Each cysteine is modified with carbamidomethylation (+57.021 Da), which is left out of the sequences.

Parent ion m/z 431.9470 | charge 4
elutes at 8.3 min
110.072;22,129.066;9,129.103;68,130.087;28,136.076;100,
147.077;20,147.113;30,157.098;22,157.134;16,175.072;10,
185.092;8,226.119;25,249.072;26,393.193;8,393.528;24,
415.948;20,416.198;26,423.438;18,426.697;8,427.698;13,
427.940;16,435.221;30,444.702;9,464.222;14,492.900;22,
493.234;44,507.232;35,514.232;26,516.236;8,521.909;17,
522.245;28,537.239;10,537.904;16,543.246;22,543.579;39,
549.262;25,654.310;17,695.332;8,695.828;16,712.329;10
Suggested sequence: PSSM(ox)ETRAHYNSSNK, fairly confident, 90%
Modified residues: oxidation on M4 | Elemental formula: C69H109N23O27S | Calculated mass: 1723.7584 Da | Share of listed intensity explained: 62% | Backbone bonds with an ion: 7 of 14 | Measured neutral mass: 1723.759 Da | Residues whose order the peaks leave open: S3-E5, T6-H9, S12-N14
Ions assigned: 110.072 [immonium H], 129.103 [y1-H2O+], 130.087 [y1-NH3+], 136.076 [immonium Y], 147.077 [internal SS-CO], 147.113 [y1+], 157.098 [a2+], 175.072 [internal SS], 185.092 [b2+], 393.193 [y10+++], 415.948 [p-CH4SO++++], 416.198 [y7-H2O++], 427.698 [p-NH3++++], 435.221 [y4+], 507.232 [b9++], 514.232 [y13+++], 543.246 [y14+++], 543.579 [y14+++ M+1], 549.262 [y5+], 712.329 [y6+]

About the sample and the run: The sample analysed here came from Homo sapiens. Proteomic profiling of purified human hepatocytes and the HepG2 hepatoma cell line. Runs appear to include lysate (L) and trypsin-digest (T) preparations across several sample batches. Sample conditions: method: Q Exactive, LC-MS/MS. Fragmentation was carried out by HCD.